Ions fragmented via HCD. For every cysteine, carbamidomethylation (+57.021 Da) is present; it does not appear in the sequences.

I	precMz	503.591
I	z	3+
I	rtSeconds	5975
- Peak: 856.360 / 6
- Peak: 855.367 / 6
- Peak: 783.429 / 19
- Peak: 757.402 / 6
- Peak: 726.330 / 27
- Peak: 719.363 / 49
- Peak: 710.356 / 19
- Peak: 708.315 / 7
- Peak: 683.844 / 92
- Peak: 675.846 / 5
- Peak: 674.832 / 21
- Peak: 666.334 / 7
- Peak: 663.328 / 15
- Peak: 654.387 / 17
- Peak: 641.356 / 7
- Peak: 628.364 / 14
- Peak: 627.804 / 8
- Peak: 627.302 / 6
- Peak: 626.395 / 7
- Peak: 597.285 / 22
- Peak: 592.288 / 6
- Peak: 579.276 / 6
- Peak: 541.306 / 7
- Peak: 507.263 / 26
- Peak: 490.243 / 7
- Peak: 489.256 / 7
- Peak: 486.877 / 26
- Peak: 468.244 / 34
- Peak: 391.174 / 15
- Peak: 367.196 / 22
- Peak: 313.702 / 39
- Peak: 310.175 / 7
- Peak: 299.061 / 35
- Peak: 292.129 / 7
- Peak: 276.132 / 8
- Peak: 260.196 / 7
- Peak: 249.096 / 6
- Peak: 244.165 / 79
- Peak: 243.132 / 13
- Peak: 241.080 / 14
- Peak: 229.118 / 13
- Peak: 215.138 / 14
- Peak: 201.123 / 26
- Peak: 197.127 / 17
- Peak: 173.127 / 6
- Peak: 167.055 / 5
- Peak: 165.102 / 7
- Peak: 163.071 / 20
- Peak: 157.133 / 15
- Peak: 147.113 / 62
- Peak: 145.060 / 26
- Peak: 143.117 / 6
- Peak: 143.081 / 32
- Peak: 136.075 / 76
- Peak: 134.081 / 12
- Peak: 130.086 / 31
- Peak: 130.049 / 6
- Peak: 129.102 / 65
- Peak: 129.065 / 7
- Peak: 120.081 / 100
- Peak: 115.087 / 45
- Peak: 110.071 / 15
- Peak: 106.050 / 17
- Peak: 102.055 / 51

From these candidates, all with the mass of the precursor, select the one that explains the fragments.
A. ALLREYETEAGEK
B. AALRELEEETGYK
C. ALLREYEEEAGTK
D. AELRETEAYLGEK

The answer is B. The number of matched b and y ions is 2 for A, 14 for B, 2 for C and 2 for D.

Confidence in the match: firm
What each peak is:
mz,ion
102.055,immonium E
115.087,a2
129.102,y1-H2O
130.086,y1-NH3
136.075,immonium Y
143.081,b2
147.113,y1
215.138,int. EL-CO
243.132,int. EL
310.175,y2
367.196,y3
468.244,y4
541.306,b5
579.276,y5-H2O
597.285,y5
626.395,a6
627.302,y10(2+)
627.804,y10(2+) iso1
654.387,b6
674.832,y11-H2O(2+)
683.844,y11(2+)
708.315,y6-H2O
710.356,y12-H2O(2+)
719.363,y12(2+)
726.330,y6
783.429,b7
855.367,y7